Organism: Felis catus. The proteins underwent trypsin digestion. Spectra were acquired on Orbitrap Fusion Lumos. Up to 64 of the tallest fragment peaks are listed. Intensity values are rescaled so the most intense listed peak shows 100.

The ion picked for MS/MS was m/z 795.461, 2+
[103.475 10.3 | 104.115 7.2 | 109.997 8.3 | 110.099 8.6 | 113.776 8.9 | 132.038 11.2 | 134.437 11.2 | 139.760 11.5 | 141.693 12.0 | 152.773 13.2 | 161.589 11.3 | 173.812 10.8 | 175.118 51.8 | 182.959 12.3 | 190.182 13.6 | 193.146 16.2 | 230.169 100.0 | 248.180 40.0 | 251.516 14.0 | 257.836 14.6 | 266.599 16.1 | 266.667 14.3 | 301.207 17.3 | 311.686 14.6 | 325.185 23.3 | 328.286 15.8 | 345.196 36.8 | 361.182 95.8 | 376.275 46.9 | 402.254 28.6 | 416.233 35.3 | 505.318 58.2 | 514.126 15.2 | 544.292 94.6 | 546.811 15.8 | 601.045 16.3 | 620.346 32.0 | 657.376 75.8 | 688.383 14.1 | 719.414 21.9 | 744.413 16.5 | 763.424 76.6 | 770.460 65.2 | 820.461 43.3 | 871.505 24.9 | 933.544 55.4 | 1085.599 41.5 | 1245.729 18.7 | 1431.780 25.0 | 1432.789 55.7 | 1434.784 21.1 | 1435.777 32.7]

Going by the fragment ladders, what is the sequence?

With a charge of 2+, the precursor at m/z 795.461 amounts to 1588.907 Da as a neutral molecule.

y ladder as read from the C-terminus, with water plus a proton (19.018) as the base:
y1 376.275: +357.257 = K(+229.16)
y2 505.318: +129.043 = E
y3 620.346: +115.028 = D
y4 719.414: +99.068 = V
y5 820.461: +101.047 = T
y6 933.544: +113.083 = L/I
y ion 1245.729: +312.185 = a mass that would fit R + R
Beyond the last y ion, up to the whole peptide (MH+): 344.19 = D with the terminal +229.16

b series, N-terminal end first, starting from the mass of a proton (1.007):
b1 345.196: +344.189 = D with the terminal +229.16
b2 416.233: +71.037 = A
b3 544.292: +128.059 = Q
b4 657.376: +113.084 = L/I
b5 770.460: +113.084 = L/I
b6 871.505: +101.045 = T
b8 1085.599: +214.094 = a mass that would fit D + V
Mass difference, last b ion to MH+ minus H2O: 486.31 = a mass that would fit E + K(+229.16)

The peptide in the match is (tmt)-DAQLITVDEK(tmt), at 1588.908 Da by calculation. The mass differences alone cannot distinguish L from I.

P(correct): 99%
Identified fragments: 230.169 (whole tag), 544.292 (b3), 657.376 (b4), 770.460 (b5), 505.318 (y2), 933.544 (y6), 376.275 (y1), 820.461 (y5), 1085.599 (b8), 345.196 (b1), 416.233 (b2), 620.346 (y3), 871.505 (b6), 719.414 (y4), 1245.729 (y9)